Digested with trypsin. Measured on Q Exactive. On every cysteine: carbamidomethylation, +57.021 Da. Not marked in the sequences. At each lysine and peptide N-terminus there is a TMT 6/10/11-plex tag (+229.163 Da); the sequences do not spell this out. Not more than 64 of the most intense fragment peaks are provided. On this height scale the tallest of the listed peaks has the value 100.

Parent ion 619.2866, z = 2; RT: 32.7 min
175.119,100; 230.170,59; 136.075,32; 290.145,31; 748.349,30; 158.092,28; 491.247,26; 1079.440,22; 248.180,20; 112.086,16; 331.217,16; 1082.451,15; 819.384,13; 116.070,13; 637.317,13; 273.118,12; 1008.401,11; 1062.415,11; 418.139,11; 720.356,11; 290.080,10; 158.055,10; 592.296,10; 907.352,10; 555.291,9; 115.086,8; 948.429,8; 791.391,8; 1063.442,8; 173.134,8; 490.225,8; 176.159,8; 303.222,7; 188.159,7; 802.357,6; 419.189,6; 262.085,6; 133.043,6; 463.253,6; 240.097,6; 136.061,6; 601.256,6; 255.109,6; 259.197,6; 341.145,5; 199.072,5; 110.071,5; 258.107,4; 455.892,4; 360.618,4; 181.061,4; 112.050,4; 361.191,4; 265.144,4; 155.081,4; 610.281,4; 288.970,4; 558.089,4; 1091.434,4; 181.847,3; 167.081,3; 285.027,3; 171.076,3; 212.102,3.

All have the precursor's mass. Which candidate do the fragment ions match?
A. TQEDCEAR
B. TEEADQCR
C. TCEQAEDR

C; TCEQAEDR. Per candidate, the matched b and y ions number 4 for A, 4 for B and 10 for C.

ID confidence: very high, 99%
Fragment ions: 175.12 y1 | 290.15 y2 | 419.19 y3 | 490.23 y4 | 907.35 y7 | 331.22 b1 | 491.25 b2 | 748.35 b4 | 819.38 b5 | 948.43 b6 | 158.09 y1-17 | 273.12 y2-17 | 601.26 y5-17 | 802.36 b5-17 | 303.22 a1 | 463.25 a2 | 592.30 a3 | 720.36 a4 | 791.39 a5 | 610.28 parent-18(2+) | 240.10 internal EQ-18 | 258.11 internal EQ | 262.09 internal CE-28 | 290.08 internal CE | 418.14 internal CEQ | 112.09 immonium R-17 | 133.04 immonium C(cam) | 230.17 cleaved tag